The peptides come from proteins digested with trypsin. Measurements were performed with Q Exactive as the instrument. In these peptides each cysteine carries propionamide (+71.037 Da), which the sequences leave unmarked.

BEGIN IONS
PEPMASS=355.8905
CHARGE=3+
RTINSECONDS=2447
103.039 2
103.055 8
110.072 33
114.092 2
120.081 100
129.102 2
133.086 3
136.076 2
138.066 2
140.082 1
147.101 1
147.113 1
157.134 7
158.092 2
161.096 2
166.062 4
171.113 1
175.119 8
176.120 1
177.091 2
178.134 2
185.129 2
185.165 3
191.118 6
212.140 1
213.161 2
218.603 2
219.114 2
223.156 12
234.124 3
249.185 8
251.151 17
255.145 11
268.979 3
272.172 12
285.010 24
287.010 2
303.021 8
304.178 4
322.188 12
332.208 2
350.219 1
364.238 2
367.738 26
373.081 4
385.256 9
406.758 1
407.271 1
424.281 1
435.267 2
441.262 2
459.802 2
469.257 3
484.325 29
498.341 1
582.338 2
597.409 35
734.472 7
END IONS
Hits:
1. FALHLVLPR (99%)
Calculated mass: 1064.6495 Da | Error: +0.2 ppm | Matched intensity: 77% | Cleavages seen: 8 of 8 | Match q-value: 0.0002 | Neutral mass: 1064.650 Da | Stretches of unproven order: none
Marked peaks: y1+ (175.119), y2+ (272.172), y3+ (385.256), y4+ (484.325), y5+ (597.409), y6+ (734.472), y6++ (367.738), y7++ (424.281), y8++ (459.802), b2+ (219.114), b4+ (469.257), b5+ (582.338), y1-NH3+ (158.092), y2-NH3+ (255.145), a2+ (191.118), a4+ (441.262), parent-NH3+++ (350.219), internal AL-CO (157.134), internal AL (185.129), internal LV-CO (185.165), internal LV (213.161), internal LH-CO (223.156), internal LH (251.151), internal ALH (322.188), internal LHL (364.238), immonium H (110.072), immonium F (120.081), y1+ isotope (176.120)